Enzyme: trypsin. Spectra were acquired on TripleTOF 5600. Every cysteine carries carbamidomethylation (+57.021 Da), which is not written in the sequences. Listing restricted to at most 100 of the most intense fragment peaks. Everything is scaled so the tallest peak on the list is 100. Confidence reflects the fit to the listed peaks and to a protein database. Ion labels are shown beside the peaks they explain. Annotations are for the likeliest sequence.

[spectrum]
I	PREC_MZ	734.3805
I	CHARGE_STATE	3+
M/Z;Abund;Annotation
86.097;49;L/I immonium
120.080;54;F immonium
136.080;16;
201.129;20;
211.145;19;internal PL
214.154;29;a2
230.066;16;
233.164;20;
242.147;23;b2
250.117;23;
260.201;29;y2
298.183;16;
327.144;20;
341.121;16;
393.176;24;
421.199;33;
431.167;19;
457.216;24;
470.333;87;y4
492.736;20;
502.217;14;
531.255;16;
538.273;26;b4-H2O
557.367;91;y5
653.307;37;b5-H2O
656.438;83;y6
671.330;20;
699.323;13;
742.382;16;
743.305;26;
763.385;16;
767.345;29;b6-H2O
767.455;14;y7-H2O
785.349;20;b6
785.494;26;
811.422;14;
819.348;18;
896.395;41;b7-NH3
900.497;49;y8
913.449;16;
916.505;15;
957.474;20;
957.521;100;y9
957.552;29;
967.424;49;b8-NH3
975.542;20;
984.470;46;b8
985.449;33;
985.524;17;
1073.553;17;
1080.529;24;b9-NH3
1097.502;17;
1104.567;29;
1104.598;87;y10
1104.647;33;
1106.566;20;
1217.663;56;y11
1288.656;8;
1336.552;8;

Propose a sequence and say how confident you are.
QIWQDNQALFGDEVSPLLK
Reliability: confident, 99%

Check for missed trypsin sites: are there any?
There are none.

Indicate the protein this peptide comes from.
Negative elongation factor B (NELFB, Q8WX92), residues 148 to 166.